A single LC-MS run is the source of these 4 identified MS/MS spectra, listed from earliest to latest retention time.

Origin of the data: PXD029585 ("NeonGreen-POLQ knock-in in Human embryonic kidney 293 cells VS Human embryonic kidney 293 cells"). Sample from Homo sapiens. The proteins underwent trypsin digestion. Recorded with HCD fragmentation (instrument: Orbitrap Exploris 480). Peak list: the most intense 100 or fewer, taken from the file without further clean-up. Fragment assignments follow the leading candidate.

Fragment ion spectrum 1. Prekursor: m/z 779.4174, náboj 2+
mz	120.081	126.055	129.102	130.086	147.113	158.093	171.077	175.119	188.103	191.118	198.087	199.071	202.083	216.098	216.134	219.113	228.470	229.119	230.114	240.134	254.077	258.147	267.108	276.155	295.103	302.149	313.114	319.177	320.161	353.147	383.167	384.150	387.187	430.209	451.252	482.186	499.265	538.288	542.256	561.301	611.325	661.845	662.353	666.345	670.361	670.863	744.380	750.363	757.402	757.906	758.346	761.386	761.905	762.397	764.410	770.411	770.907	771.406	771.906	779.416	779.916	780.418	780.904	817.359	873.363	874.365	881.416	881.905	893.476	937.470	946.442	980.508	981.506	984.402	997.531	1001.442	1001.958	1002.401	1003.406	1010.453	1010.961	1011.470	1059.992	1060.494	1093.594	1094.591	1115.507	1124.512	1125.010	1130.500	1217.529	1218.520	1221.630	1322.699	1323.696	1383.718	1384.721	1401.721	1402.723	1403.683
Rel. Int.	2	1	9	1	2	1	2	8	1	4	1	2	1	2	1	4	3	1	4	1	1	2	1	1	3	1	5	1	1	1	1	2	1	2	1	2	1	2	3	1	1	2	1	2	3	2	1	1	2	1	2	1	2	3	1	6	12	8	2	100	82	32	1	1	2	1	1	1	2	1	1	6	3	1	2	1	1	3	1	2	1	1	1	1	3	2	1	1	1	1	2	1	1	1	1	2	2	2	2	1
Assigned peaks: 120.081 [Imm-F] | 158.093 [y1-NH3] | 175.119 [y1] | 188.103 [internal QS-CO] | 191.118 [a2] | 198.087 [internal QS-H2O] | 202.083 [internal SN] | 216.098 [internal QS] | 219.113 [b2] | 230.114 [internal TQ] | 302.149 [b3-H2O] | 320.161 [b3] | 430.209 [b4-H2O] | 451.252 [y3-NH3] | 499.265 [y8²⁺] | 538.288 [y4-NH3] | 561.301 [b5] | 611.325 [y10-NH3²⁺] | 661.845 [y11-NH3²⁺] | 662.353 [y11-NH3²⁺ iso1] | 666.345 [y5-NH3] | 670.361 [y11²⁺] | 670.863 [y11²⁺ iso1] | 744.380 [b7-H2O] | 770.411 [prec-H2O²⁺] | 770.907 [prec-NH3²⁺] | 771.406 [prec-NH3²⁺ iso1] | 771.906 [prec-NH3²⁺ iso2] | 779.416 [prec²⁺] | 779.916 [prec²⁺ iso1] | 780.418 [prec²⁺ iso2] | 893.476 [y7-NH3] | 980.508 [y8-NH3] | 981.506 [y8-NH3 iso1] | 997.531 [y8] | 1093.594 [y9-NH3] | 1094.591 [y9-NH3 iso1] | 1221.630 [y10-NH3] | 1322.699 [y11-NH3] | 1323.696 [y11-NH3 iso1] | 1383.718 [b12] | 1384.721 [b12 iso1]
Best match: AFTQLSNLQSHRR (0.99)
Precursor mass error: +2.0 ppm | Backbone bonds with an ion: 4 of 12

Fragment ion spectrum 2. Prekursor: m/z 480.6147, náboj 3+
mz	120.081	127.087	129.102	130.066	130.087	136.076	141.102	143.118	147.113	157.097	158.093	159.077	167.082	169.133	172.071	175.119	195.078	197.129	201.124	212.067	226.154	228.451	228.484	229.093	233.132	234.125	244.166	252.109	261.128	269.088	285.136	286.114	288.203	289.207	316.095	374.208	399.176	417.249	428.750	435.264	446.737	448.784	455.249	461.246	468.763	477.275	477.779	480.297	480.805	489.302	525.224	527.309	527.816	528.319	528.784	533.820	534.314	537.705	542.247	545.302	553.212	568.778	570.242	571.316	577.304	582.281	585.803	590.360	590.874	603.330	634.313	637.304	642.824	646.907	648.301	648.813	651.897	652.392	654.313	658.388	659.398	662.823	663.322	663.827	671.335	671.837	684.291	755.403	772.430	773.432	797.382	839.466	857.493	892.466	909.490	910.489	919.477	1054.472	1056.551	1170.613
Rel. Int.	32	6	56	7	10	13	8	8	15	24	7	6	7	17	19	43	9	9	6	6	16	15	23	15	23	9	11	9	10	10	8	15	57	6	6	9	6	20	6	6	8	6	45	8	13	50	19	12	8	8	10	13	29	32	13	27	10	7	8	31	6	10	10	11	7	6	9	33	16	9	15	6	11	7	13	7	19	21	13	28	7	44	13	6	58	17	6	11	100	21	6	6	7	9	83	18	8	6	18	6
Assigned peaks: 158.093 [y1-NH3] | 175.119 [y1] | 197.129 [b2-CH4SO] | 233.132 [a2] | 261.128 [b2] | 374.208 [b3] | 428.750 [y7²⁺] | 468.763 [y8-NH3²⁺] | 477.275 [y8²⁺] | 477.779 [y8²⁺ iso1] | 533.820 [y9²⁺] | 590.360 [y10²⁺] | 603.330 [y5] | 646.907 [y11²⁺] | 839.466 [y7-NH3]
Best match: M[Oxidation]LLLPPRPPHPR (0.99)
Precursor mass error: -0.6 ppm | Backbone bonds with an ion: 7 of 11

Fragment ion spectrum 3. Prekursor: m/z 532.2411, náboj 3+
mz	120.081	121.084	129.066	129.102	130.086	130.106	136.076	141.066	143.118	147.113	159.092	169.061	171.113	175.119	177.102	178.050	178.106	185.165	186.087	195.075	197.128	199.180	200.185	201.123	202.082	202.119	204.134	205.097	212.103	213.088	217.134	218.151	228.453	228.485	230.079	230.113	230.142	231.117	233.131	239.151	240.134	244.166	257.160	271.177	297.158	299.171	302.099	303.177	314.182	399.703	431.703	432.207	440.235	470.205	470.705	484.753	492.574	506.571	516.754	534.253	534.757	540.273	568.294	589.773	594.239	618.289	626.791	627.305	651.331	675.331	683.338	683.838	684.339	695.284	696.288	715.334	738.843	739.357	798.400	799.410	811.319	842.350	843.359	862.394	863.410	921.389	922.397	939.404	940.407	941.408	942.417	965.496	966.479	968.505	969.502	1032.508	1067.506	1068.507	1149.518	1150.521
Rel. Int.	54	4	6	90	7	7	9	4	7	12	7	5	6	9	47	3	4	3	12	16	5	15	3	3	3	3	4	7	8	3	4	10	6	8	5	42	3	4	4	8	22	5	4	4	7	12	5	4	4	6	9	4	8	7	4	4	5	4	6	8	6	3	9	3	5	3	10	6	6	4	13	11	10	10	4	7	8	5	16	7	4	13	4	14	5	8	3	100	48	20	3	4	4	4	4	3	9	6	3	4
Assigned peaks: 120.081 [Imm-F] | 121.084 [Imm-F iso1] | 175.119 [y1] | 177.102 [a2] | 178.106 [a2 iso1] | 205.097 [b2] | 303.177 [y2] | 399.703 [y6-CH4SO²⁺] | 431.703 [y6²⁺] | 432.207 [y6²⁺ iso1] | 440.235 [y3] | 484.753 [y8-CH4SO²⁺] | 516.754 [y8²⁺] | 568.294 [y4] | 651.331 [y5-CH4SO] | 715.334 [y5] | 798.400 [y6-CH4SO] | 799.410 [y6-CH4SO iso1] | 862.394 [y6] | 968.505 [y8-CH4SO] | 969.502 [y8-CH4SO iso1] | 1032.508 [y8]
Best match: GFNDEGIFM[Oxidation]QHQR (0.99)
Precursor mass error: +1.3 ppm | Backbone bonds with an ion: 8 of 12

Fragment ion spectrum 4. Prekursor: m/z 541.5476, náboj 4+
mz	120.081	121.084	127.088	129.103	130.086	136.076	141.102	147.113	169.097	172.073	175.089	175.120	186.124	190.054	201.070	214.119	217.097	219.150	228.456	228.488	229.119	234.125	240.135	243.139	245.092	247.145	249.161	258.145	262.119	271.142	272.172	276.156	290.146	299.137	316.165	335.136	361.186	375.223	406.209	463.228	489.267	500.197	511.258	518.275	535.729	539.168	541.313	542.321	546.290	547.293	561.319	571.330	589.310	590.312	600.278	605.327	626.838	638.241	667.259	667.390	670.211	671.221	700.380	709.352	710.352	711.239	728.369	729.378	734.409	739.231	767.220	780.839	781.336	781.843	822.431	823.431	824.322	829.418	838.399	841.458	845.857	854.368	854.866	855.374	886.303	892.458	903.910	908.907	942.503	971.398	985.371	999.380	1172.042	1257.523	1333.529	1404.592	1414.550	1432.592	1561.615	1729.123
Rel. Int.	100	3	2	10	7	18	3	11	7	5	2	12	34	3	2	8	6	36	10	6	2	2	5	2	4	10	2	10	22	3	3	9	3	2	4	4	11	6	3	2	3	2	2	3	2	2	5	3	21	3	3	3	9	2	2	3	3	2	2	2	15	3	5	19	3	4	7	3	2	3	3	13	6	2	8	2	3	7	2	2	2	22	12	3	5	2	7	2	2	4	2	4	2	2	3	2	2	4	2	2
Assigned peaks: 120.081 [Imm-F] | 121.084 [Imm-F iso1] | 129.103 [y1-H2O] | 130.086 [y1-NH3] | 136.076 [Imm-Y] | 147.113 [y1] | 299.137 [internal PSN] | 316.165 [internal FAP] | 518.275 [b4] | 561.319 [a5] | 589.310 [b5] | 590.312 [b5 iso1] | 605.327 [b11²⁺] | 626.838 [y10²⁺] | 728.369 [y5] | 729.378 [y5 iso1] | 841.458 [y6]
Best match: DRVFAPPKPSNILDYFRK (0.99)
Precursor mass error: -1.1 ppm | Backbone bonds with an ion: 7 of 17